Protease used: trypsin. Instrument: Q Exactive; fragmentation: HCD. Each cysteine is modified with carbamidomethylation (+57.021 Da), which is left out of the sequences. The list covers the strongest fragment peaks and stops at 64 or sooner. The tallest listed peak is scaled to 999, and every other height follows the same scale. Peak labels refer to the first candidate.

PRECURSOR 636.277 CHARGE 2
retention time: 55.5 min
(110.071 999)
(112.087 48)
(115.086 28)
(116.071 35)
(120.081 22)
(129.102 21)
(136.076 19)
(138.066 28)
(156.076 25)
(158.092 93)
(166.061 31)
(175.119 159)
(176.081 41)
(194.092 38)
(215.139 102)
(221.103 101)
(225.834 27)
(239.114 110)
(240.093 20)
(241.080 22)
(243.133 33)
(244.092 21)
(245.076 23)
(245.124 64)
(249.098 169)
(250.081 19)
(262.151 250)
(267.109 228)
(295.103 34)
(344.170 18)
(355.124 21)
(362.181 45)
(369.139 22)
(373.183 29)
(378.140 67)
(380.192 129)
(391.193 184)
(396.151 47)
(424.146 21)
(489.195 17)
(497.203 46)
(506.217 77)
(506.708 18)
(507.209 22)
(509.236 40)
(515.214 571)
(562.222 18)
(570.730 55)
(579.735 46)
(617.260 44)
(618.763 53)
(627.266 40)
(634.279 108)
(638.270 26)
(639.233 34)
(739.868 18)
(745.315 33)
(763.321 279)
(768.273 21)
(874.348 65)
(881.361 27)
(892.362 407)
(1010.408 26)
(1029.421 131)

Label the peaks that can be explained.
y1 +R	175.119
y2 +S	262.151
y3 +E	391.193
y4 +D	506.217
y5 +Q	634.279
y6 +E	763.321
y7 +E	892.362
y8 +H	1029.421
y8++	515.214
y9++ +E	579.735
b2 +LE	243.133
b3 +H	380.192
b4 +E	509.236
b7 +EQD	881.361
b8 +E	1010.408
y1-NH3	158.092
y2-NH3	245.124
y3-H2O	373.183
y4-NH3	489.195
y6-H2O	745.315
y7-H2O	874.348
y9-H2O++	570.730
b3-H2O	362.181
a2	215.139
precursor-H2O++	627.266
internal EH-CO	239.114
internal QD	244.092
internal DE	245.076
internal EH-H2O	249.098
internal EH	267.109
internal EHE-H2O	378.140
internal EHE	396.151
H immonium	110.071
R-NH3 immonium	112.087

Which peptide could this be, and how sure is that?
1. LEHEEQDESR [0.99]

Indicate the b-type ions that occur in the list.
b2, b3, b4, b7 and b8.

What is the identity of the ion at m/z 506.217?
m/z 506.217 is identified as y4, representing the last 4 residues (DESR), charge 1+.

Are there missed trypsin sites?
There are none.

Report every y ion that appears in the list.
y1, y2, y3, y4, y5, y6, y7, y8 and y9.